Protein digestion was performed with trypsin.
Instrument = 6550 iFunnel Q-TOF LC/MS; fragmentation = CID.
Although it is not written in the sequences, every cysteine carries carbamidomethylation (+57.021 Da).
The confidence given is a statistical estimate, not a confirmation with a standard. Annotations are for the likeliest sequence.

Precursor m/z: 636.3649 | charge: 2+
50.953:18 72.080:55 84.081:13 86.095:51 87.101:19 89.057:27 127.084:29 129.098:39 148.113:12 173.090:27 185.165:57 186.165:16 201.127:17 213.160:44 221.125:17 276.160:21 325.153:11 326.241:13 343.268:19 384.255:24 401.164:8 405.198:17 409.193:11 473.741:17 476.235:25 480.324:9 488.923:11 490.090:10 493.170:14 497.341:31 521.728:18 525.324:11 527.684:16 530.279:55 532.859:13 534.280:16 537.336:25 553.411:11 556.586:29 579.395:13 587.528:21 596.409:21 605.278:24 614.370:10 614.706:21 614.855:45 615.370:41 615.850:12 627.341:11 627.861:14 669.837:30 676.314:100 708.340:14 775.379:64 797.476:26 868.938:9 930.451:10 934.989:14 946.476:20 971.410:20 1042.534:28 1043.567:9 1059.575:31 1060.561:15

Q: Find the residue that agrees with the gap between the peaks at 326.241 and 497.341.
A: Measured gap 171.100 versus residue mass 171.101: a match to lysine (K) with carbamylation.

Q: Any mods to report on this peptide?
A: Yes, as follows: carbamylation on K4.

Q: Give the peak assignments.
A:
  676.314 y6
  775.379 y7
  185.165 a2
  530.279 y9(2+)
  72.080 immonium V
  86.095 immonium L/I
  213.160 b2
  497.341 b4
  1059.575 y9
  1042.534 y9-NH3
  476.235 y4
  605.278 y5
  276.160 y2
  596.409 b5
  946.476 y8
  405.198 y3
  473.741 y8(2+)
  627.861 prec-NH3(2+)
  579.395 b5-NH3
  326.241 b3
  84.081 immonium K-NH3
  480.324 b4-NH3
  401.164 AEAE internal

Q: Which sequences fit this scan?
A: VLIK(carb)VAEAEEK (strong, 90%)

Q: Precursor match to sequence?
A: m/z (calc) = 636.3639; error = +1.6 ppm.

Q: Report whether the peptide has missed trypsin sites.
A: No.